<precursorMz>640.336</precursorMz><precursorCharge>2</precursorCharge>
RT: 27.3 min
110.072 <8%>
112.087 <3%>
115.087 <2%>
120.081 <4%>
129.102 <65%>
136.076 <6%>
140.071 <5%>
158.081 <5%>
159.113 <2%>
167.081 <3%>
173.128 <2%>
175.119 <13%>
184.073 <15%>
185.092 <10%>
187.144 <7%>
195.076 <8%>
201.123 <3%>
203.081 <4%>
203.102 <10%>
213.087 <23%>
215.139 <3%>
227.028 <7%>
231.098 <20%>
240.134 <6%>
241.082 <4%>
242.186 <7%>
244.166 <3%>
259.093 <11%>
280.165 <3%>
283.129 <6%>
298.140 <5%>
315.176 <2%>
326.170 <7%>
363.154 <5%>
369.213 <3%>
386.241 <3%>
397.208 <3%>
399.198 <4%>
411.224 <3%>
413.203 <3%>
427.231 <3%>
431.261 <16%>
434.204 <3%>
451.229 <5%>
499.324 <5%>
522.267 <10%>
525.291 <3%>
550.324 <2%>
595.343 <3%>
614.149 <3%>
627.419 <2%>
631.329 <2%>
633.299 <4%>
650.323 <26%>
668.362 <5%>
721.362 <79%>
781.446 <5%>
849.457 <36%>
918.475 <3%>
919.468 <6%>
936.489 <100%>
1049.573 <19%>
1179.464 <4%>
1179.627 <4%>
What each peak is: R-NH3 immonium 112.087 | F immonium 120.081 | internal-IS-CO 173.128 | y1 175.119 | internal-TI-CO 187.144 | internal-IS 201.123 | a2 203.102 | b2-H2O 213.087 | internal-TI 215.139 | b2 231.098 | b3-H2O 326.170 | b4-H2O 413.203 | y3-NH3 434.204 | y3 451.229 | y4 522.267 | y9++ 525.291 | precursor-H2O++ 631.329 | y5-NH3 633.299 | y5 650.323 | y6 721.362 | y7 849.457 | y8-H2O 918.475 | y8-NH3 919.468 | y8 936.489 | y9 1049.573
Assignment: ETISKAQAFER
Est. probability: 99%
Chemical formula: C55H90N16O19; Matched intensity: 60%; Bond coverage: 8 of 10; Organism: Homo sapiens; Observed mass: 1278.657 Da

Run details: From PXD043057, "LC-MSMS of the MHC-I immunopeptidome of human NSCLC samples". The sample was taken from Homo sapiens. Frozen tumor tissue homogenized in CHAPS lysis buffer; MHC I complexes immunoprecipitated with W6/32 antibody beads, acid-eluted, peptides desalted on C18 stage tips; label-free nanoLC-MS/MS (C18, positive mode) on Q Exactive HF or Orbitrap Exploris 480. The sample: material: lung tumor tissue; clinical group: non-small cell lung carcinoma; extract: MHC class I immunoprecipitation (W6/32), eluted peptides. Measurement was carried out with no protease digestion.